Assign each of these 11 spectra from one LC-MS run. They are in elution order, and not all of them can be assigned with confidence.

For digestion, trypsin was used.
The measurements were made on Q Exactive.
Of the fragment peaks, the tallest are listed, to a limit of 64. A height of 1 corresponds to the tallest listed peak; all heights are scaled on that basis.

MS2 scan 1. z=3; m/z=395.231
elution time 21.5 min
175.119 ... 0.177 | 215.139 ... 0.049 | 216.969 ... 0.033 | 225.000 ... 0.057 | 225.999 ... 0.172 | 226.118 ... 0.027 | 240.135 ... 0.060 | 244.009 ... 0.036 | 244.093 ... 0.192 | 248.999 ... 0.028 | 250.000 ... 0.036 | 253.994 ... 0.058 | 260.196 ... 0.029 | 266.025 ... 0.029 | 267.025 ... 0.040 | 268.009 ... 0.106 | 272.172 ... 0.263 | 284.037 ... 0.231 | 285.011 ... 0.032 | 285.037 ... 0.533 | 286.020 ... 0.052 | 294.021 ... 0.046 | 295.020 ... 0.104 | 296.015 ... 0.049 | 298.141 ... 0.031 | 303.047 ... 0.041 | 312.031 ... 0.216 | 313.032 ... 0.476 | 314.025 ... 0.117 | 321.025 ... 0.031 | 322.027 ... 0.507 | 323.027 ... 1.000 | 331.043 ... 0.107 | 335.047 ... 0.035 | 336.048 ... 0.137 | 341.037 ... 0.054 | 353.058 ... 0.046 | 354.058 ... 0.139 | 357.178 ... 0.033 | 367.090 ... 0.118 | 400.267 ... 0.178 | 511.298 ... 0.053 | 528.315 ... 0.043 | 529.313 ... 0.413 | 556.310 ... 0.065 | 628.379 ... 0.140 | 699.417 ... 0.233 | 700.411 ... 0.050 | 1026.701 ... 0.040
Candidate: NEIKAEVKPR
Confidence: 65%
Close rivals: NEIKAVEKPR (confidence 30%)
These differ by one swap of neighbours.
Peak identities under the best match: 175.119: y1; 272.172: y2; 400.267: y3; 628.379: y5; 699.417: y6; 244.093: b2; 357.178: b3; 556.310: b5; 528.315: a5

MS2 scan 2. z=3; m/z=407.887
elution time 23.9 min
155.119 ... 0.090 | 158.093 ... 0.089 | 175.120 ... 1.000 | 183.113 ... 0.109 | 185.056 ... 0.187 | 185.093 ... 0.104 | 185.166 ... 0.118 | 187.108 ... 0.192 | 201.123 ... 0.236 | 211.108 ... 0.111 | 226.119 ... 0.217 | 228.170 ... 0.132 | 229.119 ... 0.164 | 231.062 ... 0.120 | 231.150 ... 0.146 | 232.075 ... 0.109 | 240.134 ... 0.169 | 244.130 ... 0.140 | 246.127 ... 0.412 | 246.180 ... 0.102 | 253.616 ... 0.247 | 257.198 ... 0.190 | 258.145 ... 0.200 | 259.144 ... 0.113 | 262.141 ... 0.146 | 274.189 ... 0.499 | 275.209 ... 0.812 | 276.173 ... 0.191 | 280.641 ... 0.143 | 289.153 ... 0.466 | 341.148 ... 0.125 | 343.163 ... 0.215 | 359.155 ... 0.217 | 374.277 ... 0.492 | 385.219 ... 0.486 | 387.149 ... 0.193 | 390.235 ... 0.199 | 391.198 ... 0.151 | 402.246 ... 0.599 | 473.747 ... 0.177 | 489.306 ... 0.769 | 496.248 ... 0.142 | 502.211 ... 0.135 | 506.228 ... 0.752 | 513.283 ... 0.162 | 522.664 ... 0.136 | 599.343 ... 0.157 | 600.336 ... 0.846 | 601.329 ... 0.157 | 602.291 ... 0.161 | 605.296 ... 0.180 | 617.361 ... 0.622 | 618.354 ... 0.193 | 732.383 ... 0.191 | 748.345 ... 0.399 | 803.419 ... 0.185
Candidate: FKDDVQDVKK
Confidence: 98%
Matched intensity: 40%
Peak identities: 275.209: y2; 374.277: y3; 489.306: y4; 617.361: y5; 473.747: y8++; 276.173: b2; 391.198: b3; 506.228: b4; 253.616: b4++; 605.296: b5; 257.198: y2-H2O; 600.336: y5-NH3; 259.144: b2-NH3; 343.163: DVQ internal; 359.155: KDD internal

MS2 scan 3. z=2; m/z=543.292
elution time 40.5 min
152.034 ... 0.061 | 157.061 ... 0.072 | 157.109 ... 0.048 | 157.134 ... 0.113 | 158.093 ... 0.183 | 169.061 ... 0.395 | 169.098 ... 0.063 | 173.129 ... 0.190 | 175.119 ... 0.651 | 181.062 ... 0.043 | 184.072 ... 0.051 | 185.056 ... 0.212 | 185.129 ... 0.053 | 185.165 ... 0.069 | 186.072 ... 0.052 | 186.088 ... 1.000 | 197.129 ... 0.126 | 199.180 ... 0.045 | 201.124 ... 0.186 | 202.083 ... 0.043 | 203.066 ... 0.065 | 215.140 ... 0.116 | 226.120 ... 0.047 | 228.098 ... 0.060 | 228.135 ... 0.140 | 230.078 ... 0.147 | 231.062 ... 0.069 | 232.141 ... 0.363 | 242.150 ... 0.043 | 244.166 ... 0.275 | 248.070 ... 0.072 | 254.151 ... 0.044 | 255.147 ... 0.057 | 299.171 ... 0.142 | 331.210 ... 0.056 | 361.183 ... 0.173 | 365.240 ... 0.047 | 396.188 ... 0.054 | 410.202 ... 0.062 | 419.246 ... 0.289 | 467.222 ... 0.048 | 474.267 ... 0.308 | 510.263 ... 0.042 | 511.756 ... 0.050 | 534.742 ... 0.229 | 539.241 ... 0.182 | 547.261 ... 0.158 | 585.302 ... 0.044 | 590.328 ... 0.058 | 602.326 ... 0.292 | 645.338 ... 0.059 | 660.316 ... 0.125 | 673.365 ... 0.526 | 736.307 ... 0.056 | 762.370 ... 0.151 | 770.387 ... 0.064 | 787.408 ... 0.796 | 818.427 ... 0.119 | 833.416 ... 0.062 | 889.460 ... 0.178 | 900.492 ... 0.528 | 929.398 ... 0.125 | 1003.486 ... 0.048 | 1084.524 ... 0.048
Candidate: GQLNAQLEGR
Confidence: 90%
Matched intensity: 56%
Peak identities: 175.119: y1; 232.141: y2; 361.183: y3; 474.267: y4; 602.326: y5; 673.365: y6; 787.408: y7; 900.492: y8; 186.088: b2; 299.171: b3; 157.109: y1-H2O; 585.302: y5-NH3; 770.387: y7-NH3; 169.061: b2-NH3; 396.188: b4-NH3; 467.222: b5-NH3; 158.093: a2; 228.135: LN internal; 242.150: QL internal

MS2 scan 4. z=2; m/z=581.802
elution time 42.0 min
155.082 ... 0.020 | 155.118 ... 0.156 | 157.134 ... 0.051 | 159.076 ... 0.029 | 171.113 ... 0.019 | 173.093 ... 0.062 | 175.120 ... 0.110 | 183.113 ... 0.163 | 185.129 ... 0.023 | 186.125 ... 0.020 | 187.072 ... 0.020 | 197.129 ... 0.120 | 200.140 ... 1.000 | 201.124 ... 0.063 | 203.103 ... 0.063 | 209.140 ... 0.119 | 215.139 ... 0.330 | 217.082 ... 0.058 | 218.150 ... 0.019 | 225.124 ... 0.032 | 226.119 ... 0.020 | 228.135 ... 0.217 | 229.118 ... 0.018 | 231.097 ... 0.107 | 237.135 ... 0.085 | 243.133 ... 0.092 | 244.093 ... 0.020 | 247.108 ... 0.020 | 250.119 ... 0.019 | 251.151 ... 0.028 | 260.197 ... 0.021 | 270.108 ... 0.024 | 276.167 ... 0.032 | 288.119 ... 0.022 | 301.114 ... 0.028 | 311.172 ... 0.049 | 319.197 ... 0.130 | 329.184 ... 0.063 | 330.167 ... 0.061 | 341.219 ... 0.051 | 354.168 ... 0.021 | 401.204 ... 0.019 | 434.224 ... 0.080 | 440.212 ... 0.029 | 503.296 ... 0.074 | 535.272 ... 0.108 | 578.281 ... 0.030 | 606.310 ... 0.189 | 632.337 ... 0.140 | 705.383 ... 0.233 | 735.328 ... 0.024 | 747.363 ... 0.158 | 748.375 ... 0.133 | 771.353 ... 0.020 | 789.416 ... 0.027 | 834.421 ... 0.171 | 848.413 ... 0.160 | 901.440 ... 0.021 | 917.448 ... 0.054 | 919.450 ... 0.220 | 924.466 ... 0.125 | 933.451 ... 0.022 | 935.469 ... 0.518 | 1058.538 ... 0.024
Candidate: NITEVATDTAK
Confidence: 99%
Matched intensity: 61%
Peak identities: 218.150: y2; 319.197: y3; 434.224: y4; 535.272: y5; 606.310: y6; 705.383: y7; 834.421: y8; 935.469: y9; 228.135: b2; 329.184: b3; 201.124: y2-NH3; 311.172: b3-H2O; 440.212: b4-H2O; 200.140: a2; 155.082: AT-H2O internal; 171.113: VA internal; 173.093: AT internal; 197.129: IT-H2O internal; 203.103: TE-CO internal; 215.139: IT internal; 217.082: TD internal; 229.118: EV internal; 231.097: TE internal; 270.108: ATD-H2O internal; 288.119: ATD internal; 330.167: TEV internal; 401.204: TEVA internal

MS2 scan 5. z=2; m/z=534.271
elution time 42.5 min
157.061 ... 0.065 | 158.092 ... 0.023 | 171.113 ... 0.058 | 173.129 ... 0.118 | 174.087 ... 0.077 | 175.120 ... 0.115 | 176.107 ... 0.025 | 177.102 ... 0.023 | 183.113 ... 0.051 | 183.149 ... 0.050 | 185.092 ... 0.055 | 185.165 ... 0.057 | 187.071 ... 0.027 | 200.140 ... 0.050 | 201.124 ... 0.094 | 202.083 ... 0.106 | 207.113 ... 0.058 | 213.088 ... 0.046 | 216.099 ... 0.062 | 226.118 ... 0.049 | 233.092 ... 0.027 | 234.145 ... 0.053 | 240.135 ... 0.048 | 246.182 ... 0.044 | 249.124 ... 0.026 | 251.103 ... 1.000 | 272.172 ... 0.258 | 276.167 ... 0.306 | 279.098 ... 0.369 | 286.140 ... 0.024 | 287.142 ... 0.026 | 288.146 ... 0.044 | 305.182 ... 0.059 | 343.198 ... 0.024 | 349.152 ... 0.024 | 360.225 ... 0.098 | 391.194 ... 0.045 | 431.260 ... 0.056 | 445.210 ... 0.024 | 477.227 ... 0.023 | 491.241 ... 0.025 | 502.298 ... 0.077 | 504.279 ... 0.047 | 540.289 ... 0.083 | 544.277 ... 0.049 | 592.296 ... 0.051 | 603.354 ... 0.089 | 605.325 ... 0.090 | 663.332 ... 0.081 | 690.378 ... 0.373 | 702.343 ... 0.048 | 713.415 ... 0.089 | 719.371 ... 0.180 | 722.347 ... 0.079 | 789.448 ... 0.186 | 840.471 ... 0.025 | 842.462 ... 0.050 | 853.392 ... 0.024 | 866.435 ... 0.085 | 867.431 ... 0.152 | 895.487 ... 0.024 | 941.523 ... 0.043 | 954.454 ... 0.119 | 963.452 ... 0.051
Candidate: DYVSTAANVK
Confidence: 98%
Matched intensity: 39%
Peak identities: 246.182: y2; 360.225: y3; 431.260: y4; 502.298: y5; 603.354: y6; 690.378: y7; 789.448: y8; 279.098: b2; 343.198: y3-NH3; 251.103: a2

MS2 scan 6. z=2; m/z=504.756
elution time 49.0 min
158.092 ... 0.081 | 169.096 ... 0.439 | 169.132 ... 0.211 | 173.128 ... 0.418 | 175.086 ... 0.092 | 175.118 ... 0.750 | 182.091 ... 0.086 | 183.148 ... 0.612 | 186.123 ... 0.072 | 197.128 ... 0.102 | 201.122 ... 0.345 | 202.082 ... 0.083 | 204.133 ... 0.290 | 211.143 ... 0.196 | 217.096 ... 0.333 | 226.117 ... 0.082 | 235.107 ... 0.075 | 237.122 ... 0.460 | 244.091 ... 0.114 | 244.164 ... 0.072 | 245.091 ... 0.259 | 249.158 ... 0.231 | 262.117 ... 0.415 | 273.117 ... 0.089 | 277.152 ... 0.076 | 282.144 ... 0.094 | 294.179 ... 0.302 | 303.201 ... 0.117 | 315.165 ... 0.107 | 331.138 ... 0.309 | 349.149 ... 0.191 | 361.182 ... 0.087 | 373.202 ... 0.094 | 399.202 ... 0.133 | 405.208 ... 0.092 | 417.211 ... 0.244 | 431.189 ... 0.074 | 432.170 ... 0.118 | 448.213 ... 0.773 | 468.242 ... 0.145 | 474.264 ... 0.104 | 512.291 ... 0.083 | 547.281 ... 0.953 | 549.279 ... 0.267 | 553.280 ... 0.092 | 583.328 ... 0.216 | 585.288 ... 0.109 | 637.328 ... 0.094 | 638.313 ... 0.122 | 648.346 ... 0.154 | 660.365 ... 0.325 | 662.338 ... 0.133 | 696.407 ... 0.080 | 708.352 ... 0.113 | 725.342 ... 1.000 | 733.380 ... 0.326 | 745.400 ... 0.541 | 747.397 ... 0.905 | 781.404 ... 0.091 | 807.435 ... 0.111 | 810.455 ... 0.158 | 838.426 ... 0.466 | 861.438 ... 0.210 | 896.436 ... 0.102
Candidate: FNSLVSADR
Confidence: 90%
Matched intensity: 35%
Peak identities: 175.118: y1; 361.182: y3; 448.213: y4; 547.281: y5; 660.365: y6; 747.397: y7; 861.438: y8; 262.117: b2; 349.149: b3; 158.092: y1-NH3; 273.117: y2-NH3; 431.189: y4-NH3; 245.091: b2-NH3; 331.138: b3-H2O; 315.165: NSL internal

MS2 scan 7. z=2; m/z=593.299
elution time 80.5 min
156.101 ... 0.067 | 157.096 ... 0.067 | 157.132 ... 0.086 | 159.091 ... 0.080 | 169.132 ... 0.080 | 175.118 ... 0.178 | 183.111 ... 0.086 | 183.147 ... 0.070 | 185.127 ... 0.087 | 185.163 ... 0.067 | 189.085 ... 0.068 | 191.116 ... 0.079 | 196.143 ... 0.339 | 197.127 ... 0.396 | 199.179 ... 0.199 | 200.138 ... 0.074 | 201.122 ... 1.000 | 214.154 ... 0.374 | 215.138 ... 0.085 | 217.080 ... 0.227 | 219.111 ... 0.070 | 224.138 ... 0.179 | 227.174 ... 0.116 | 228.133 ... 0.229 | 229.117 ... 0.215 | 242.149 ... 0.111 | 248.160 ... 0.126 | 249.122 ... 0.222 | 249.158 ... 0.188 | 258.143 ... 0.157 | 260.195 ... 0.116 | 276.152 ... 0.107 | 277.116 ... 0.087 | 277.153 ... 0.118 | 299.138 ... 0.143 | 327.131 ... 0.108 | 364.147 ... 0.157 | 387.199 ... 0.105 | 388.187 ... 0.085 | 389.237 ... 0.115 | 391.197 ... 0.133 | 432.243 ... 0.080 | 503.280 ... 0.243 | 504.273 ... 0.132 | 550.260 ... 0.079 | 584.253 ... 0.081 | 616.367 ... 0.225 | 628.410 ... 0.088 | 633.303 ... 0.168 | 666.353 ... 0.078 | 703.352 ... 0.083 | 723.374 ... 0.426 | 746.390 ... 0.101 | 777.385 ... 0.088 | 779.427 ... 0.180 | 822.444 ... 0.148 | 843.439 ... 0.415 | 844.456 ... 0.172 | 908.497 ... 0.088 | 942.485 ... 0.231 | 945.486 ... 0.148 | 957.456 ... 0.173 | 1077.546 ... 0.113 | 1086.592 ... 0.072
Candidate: TDFVGFTVSGR
Confidence: 85%
Matched intensity: 13%
Peak identities: 175.118: y1; 666.353: y6; 723.374: y7; 822.444: y8; 217.080: b2; 364.147: b3; 189.085: a2

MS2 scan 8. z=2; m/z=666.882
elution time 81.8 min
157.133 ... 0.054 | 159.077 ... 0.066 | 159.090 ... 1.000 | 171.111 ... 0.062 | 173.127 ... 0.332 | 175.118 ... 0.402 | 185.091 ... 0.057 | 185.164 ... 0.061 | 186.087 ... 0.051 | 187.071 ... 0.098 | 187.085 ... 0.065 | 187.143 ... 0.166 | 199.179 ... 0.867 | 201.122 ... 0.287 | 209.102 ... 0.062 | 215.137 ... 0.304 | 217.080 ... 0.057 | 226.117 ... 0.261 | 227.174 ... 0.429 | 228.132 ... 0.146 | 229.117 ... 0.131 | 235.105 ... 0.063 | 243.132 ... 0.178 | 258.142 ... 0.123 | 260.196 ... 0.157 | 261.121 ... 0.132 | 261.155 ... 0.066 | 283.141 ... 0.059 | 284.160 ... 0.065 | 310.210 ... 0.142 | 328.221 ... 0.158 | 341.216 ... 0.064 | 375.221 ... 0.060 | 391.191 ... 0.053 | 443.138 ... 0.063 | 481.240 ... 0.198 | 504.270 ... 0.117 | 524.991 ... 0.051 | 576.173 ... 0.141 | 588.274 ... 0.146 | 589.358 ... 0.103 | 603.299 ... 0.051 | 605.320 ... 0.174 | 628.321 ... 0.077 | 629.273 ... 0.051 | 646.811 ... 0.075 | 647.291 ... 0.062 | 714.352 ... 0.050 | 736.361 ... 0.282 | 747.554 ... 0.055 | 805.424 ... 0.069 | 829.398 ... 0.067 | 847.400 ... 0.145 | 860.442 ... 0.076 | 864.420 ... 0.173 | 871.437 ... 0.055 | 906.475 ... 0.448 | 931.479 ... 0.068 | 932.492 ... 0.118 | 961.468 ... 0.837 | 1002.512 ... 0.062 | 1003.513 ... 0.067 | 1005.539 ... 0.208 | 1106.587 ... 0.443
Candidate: IITVTTDTLDIK
Confidence: 95%
Matched intensity: 28%
Peak identities: 260.196: y2; 375.221: y3; 805.424: y7; 906.475: y8; 1005.539: y9; 1106.587: y10; 227.174: b2; 328.221: b3; 310.210: b3-H2O; 199.179: a2

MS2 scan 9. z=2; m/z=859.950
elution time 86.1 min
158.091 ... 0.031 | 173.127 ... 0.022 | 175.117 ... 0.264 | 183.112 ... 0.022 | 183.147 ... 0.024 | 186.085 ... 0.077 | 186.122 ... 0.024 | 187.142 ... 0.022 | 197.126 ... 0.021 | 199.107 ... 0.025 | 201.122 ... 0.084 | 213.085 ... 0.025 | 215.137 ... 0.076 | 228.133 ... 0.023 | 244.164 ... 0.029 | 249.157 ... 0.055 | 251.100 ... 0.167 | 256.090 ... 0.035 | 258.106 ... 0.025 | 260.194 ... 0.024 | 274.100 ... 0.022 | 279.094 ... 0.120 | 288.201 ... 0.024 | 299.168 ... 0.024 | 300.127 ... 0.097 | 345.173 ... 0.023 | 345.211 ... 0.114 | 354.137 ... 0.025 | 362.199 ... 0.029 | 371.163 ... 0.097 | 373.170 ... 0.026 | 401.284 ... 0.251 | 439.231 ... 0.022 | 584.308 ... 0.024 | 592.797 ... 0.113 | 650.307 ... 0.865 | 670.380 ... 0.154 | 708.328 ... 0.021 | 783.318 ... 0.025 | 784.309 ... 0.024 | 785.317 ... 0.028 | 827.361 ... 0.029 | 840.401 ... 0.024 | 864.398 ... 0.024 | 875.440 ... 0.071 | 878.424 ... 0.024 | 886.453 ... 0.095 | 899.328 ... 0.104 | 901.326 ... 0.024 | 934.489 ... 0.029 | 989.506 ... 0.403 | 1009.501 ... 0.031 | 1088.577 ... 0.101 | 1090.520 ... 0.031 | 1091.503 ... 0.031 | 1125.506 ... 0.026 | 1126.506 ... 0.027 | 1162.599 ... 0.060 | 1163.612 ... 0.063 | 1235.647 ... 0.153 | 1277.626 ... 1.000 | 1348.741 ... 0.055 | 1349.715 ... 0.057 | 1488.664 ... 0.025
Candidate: ANNAIFVPLAQNQYR
Confidence: 98%
Matched intensity: 23%
Peak identities: 175.117: y1; 708.328: y5; 989.506: y8; 1088.577: y9; 1235.647: y10; 186.085: b2; 300.127: b3; 371.163: b4; 354.137: b4-NH3; 158.091: a2; 299.168: NAI internal

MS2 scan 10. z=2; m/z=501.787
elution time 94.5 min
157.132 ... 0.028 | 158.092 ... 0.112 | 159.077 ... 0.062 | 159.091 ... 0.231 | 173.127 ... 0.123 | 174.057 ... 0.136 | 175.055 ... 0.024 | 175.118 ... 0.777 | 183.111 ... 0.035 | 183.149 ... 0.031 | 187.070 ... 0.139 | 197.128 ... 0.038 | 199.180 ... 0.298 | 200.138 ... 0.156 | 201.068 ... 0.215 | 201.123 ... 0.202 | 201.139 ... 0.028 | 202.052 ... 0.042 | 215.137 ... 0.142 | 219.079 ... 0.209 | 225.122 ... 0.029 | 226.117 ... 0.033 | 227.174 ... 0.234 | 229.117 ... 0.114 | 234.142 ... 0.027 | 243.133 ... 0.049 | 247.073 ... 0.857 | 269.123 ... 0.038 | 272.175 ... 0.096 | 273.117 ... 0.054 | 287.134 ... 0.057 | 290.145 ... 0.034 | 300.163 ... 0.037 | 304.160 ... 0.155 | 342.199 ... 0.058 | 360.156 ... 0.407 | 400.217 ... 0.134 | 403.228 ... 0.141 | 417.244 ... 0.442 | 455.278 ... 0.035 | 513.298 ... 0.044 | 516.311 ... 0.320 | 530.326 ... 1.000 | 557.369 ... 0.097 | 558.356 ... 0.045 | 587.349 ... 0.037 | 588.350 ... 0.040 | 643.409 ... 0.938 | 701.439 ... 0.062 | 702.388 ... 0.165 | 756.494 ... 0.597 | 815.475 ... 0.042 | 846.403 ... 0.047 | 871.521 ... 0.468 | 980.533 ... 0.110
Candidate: MDIILLER
Confidence: 98%
Matched intensity: 73%
Peak identities: 175.118: y1; 304.160: y2; 417.244: y3; 530.326: y4; 643.409: y5; 756.494: y6; 871.521: y7; 247.073: b2; 360.156: b3; 158.092: y1-NH3; 287.134: y2-NH3; 400.217: y3-NH3; 513.298: y4-NH3; 219.079: a2; 199.180: II-CO internal; 201.123: DI-CO internal; 215.137: LE-CO internal; 225.122: LE-H2O internal; 227.174: II internal; 229.117: DI internal; 243.133: LE internal; 342.199: DII internal

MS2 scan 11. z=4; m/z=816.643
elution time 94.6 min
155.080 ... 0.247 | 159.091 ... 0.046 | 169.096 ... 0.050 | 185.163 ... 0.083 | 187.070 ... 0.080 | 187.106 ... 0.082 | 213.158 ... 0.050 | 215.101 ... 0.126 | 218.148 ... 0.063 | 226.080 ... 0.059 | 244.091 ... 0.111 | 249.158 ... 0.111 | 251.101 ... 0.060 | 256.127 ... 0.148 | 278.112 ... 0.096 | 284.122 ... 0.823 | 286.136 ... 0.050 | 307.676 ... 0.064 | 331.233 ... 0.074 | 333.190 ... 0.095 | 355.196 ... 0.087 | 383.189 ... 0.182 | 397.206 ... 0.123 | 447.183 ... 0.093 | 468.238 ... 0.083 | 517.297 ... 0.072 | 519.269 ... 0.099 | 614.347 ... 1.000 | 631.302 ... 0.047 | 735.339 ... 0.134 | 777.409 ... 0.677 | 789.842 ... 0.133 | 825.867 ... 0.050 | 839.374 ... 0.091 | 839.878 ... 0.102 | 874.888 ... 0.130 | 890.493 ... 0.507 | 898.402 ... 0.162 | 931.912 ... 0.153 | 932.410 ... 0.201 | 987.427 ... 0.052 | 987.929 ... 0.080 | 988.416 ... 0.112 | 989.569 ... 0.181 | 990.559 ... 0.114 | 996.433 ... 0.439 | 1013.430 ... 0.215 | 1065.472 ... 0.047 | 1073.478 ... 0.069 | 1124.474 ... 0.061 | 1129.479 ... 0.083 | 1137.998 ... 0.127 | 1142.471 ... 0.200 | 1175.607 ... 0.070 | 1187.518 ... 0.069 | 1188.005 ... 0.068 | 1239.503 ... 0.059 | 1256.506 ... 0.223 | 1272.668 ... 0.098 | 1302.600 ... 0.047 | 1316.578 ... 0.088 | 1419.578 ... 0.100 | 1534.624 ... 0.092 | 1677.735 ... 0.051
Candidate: AGSSNSADFKDHVFDVANEPGEVIYPGELAK
Confidence: 90%
Matched intensity: 73%
Peak identities: 218.148: y2; 331.233: y3; 517.297: y5; 614.347: y6; 307.676: y6++; 777.409: y7; 890.493: y8; 989.569: y9; 1175.607: y11; 1272.668: y12; 1316.578: b13; 789.842: b15++; 1677.735: b16; 839.374: b16++; 874.888: b17++; 931.912: b18++; 996.433: b19++; 1073.478: b21++; 1137.998: b22++; 1187.518: b23++; 987.427: b19-H2O++; 987.929: b19-NH3++; 1129.479: b22-NH3++; 155.080: PG internal; 185.163: VI-CO internal; 187.070: AD internal; 187.106: DV-CO internal; 213.158: VI internal; 215.101: DV internal; 226.080: NE-H2O internal; 244.091: NE internal; 284.122: EPG internal; 286.136: DVA internal; 383.189: PGEV internal; 397.206: PGEL internal; 447.183: YPGE internal; 468.238: PGELA internal; 839.878: b16++ isotope; 932.410: b18++ isotope